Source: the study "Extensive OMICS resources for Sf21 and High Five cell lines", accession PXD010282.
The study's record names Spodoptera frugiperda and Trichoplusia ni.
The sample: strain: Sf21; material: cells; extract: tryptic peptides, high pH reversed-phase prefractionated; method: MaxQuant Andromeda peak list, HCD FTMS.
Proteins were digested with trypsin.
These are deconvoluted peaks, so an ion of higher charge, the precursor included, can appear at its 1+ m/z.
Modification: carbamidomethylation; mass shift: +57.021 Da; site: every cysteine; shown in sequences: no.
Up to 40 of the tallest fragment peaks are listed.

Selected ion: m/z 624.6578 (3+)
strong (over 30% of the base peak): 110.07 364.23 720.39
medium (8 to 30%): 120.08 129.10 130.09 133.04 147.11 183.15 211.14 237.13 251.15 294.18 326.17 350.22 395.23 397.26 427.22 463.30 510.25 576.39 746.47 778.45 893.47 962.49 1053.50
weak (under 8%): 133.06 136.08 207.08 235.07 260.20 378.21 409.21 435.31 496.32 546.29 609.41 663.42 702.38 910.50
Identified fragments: {"110.07": "imm H", "120.08": "imm F", "129.10": "y1-H2O", "130.09": "y1-NH3", "133.04": "imm C(cam)", "147.11": "y1", "183.15": "PL-CO internal", "211.14": "PL internal", "237.13": "HV internal", "251.15": "LH internal", "294.18": "y2", "326.17": "PLD internal", "350.22": "LHV internal", "364.23": "b3", "395.23": "y3", "427.22": "PLDT internal", "435.31": "a4", "463.30": "b4", "510.25": "y4", "576.39": "b5", "663.42": "b6", "702.38": "y6-H2O", "720.39": "y6", "778.45": "b7", "893.47": "b8", "1053.50": "b9"}
Potential peptides:
1) LLHVLSDDCVPLDTFK | 0.99
Modifications: only the fixed ones
Molecular formula: C84H134N20O26S
Explained intensity: 81%
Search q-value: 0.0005
Species: Spodoptera frugiperda
Precursor neutral mass: 1870.952 Da